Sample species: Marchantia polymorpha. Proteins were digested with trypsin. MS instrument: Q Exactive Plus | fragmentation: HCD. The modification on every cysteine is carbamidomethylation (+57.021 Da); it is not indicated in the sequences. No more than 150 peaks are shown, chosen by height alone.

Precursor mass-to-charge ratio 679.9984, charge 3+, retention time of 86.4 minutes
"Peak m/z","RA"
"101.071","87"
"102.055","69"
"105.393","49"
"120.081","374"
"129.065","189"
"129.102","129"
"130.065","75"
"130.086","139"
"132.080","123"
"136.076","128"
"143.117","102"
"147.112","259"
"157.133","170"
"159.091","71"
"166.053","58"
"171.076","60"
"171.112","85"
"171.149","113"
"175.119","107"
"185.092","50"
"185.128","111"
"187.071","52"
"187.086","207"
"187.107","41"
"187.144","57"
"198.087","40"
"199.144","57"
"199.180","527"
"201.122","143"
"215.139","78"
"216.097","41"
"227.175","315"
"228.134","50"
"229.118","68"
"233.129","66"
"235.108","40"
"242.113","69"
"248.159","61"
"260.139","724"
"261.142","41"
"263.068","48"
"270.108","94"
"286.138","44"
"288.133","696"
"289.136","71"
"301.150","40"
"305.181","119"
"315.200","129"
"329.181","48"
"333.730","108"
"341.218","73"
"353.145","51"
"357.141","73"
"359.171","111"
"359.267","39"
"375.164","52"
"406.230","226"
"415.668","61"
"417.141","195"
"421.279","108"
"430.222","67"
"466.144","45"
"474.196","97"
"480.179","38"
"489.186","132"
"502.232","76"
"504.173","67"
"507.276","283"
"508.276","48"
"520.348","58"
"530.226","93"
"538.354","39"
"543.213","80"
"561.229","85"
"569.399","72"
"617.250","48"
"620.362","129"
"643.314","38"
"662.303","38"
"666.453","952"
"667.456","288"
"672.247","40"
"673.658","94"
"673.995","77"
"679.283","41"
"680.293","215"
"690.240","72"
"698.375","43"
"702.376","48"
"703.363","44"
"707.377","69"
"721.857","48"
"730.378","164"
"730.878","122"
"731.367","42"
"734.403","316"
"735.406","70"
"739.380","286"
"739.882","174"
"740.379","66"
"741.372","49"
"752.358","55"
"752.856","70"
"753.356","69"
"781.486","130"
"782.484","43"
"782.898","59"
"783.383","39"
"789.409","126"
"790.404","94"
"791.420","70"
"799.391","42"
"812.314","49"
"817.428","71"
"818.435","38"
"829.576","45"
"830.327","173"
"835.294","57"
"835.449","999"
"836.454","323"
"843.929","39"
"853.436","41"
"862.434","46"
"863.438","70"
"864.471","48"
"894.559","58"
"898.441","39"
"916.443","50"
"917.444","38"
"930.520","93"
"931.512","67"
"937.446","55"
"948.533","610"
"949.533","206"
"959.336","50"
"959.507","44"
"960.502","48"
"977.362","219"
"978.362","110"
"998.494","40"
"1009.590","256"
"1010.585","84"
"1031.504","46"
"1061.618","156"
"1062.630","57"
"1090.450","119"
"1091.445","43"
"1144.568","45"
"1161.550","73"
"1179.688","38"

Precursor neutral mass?
By the relation M = (m/z − 1.00728) × 3, M is 2036.973 Da.

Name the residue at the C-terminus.
K = lysine.

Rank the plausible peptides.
{"TWADSPGDM(ox)ILTNLTTGTK": 0.99}

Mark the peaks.
y1-H2O 129.102, y1-NH3 130.086, y1 147.112, imm. W 159.091, internal SP 185.092, internal AD 187.071, internal LT-CO 187.144, internal TN-H2O 198.087, internal LT 215.139, internal TN 216.097, internal NL 228.134, internal SPG 242.113, y2 248.159, a2 260.139, a2 isotope 261.142, internal DM(ox) 263.068, internal PGD 270.108, b2 288.133, b2 isotope 289.136, y3 305.181, internal LTN 329.181, internal DSPG 357.141, b3 359.171, y4 406.230, internal PGDM(ox) 417.141, b4 474.196, y5 507.276, y5 isotope 508.276, internal PGDM(ox)I 530.226, b5-H2O 543.213, b5 561.229, y6 620.362, internal PGDM(ox)IL 643.314, y14-CH4SO++ 707.377, y14-H2O++ 730.378, y14-H2O++ isotope 730.878, y7 734.403, y7 isotope 735.406, y14++ 739.380, y14++ isotope 739.882, y14++ 2nd isotope 740.379, y15++ 782.898, b8-H2O 812.314, b8 830.327, y8 835.449, y8 isotope 836.454, y9-H2O 930.520, y9-NH3 931.512, y9 948.533, y9 isotope 949.533, b9 977.362, b9 isotope 978.362, y10 1061.618, y10 isotope 1062.630, b10 1090.450, b10 isotope 1091.445
Likely interfering peptide: IIAGTAANM(ox)GIDIDPPILVK/3 at m/z 680.05, with b2 227.175, y3 359.267, y5 569.399, y6 666.453, y8 894.559, y9 1009.590, b12 1144.568, y11 1179.688